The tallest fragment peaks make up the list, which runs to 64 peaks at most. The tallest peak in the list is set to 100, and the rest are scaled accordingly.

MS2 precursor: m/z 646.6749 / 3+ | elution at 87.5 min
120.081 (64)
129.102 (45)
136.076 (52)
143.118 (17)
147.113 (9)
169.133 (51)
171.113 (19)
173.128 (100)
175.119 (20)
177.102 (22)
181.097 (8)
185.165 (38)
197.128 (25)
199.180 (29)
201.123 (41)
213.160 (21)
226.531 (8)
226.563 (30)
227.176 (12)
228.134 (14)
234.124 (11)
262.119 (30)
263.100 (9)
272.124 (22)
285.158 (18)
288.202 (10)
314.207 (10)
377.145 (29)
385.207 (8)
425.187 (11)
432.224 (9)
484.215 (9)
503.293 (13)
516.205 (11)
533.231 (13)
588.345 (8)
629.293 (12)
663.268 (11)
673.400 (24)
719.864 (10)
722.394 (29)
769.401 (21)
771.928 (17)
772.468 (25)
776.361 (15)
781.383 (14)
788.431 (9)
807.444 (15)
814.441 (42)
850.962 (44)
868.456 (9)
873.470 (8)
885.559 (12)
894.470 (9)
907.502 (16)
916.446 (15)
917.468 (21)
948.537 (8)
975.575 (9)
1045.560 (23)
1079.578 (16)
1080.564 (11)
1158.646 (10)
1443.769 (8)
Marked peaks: [(175.119, "y1+ +R"), (503.293, "y4+ +LTN"), (673.400, "y6+ +GL"), (772.468, "y7+ +V"), (885.559, "y8+ +L"), (719.864, "y13++"), (769.401, "y14++ +V"), (177.102, "a2+"), (120.081, "imm. F")]
Suggested sequence: GFPVVDDEGHLVGLLTNR, fairly confident
PTMs: none
Error: +1.1 ppm
Matched intensity: 16%
Cleavages seen: 7 of 17
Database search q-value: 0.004
Protein match: Inosine-5'-monophosphate dehydrogenase (guaB, H9UAF1)
Protein positions: 138-155
Taxon: Fervidobacterium pennivorans
Measured neutral mass: 1937.003 Da
Peptide ends: one end was not made by the enzyme
Residues the ladder does not order: G1-V4, D6-H10, G13-L14, L15-N17

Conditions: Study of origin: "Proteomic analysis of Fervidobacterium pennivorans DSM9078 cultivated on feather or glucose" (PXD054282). The sample was prepared from Fervidobacterium pennivorans DSM 9078. The sample: strain: DSM 9078; genome: CP003260. Digestion protease: trypsin. The mass spectrometer was Orbitrap Exploris 480.